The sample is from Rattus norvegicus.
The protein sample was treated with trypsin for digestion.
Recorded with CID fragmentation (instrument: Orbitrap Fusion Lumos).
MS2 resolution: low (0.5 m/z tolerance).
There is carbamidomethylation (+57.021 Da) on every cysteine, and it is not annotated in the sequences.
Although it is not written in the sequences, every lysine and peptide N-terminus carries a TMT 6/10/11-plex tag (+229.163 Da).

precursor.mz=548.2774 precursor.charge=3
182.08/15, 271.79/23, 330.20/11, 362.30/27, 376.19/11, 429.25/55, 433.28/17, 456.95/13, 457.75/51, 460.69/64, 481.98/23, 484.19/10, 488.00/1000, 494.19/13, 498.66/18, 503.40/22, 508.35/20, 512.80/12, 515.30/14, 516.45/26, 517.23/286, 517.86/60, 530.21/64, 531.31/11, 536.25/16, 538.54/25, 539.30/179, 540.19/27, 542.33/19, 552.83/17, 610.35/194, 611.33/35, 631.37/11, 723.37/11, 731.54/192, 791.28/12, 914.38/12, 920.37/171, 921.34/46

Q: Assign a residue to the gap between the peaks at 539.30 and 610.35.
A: Gap 71.05: alanine (A), residue mass 71.04.

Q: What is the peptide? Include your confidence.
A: DDTDDEIAKY - 0.99

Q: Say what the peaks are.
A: 488.00 = b9+++ | 517.23 = b7++ | 610.35 = y3 | 731.54 = b9++ | 539.30 = y2 | 920.37 = b6 | 460.69 = b6++ | 921.34 = b6 iso1 | 611.33 = y3 iso1 | 362.30 = y4++ | 540.19 = y2 iso1 | 508.35 = b7-H2O++